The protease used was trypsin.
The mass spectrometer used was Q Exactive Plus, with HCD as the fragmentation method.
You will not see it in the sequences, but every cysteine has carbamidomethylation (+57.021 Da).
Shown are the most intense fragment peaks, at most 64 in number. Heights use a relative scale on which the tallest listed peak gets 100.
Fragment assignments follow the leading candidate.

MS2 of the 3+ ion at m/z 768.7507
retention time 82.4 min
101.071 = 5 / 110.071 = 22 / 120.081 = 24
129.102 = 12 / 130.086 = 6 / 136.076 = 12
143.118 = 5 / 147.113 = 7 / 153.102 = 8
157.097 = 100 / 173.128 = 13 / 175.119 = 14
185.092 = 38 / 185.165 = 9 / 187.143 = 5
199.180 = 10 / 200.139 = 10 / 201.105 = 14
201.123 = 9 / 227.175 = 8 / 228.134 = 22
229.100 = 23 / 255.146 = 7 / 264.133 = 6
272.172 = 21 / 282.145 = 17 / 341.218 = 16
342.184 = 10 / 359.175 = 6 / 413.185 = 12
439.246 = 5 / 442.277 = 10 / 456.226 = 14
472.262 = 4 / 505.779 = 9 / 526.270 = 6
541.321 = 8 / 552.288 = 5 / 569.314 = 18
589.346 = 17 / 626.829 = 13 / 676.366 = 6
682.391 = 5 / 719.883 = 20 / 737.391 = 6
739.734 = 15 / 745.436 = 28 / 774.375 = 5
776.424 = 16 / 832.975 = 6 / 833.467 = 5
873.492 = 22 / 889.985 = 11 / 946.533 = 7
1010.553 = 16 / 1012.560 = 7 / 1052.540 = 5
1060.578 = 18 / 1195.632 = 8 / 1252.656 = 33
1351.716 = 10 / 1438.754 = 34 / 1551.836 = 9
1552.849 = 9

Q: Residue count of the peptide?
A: Residue count: 22.

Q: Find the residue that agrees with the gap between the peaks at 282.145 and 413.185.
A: The spacing comes out at 131.040. That corresponds to methionine (M), residue mass 131.040.

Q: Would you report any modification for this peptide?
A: Negative.

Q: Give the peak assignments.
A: 175.119 -> y1, 272.172 -> y2, 442.277 -> y4, 589.346 -> y5, 745.436 -> y7, 873.492 -> y8, 1010.553 -> y9, 505.779 -> y9++, 1195.632 -> y11, 1252.656 -> y12, 626.829 -> y12++, 1351.716 -> y13, 676.366 -> y13++, 1438.754 -> y14, 719.883 -> y14++, 1551.836 -> y15, 776.424 -> y15++, 889.985 -> y17++, 946.533 -> y18++, 1060.578 -> y20++, 739.734 -> y21+++, 185.092 -> b2, 282.145 -> b3, 413.185 -> b4, 526.270 -> b5, 255.146 -> y2-NH3, 264.133 -> b3-H2O, 157.097 -> a2, 173.128 -> int. IS-CO, 199.180 -> int. LI-CO, 200.139 -> int. IN-CO, 201.105 -> int. PM-CO, 201.123 -> int. IS, 227.175 -> int. LI, 228.134 -> int. IN, 229.100 -> int. PM, 341.218 -> int. INL, 342.184 -> int. PMI, 359.175 -> int. MIN, 456.226 -> int. PMIN, 472.262 -> int. MINL, 569.314 -> int. PMINL, 682.391 -> int. PMINLI, 101.071 -> immonium Q, 110.071 -> immonium H, 120.081 -> immonium F, 1552.849 -> y15 M+1

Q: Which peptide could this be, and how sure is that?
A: SPPMINLISVGGQHQGVFGLPR
Match confidence: 0.99
Also possible: none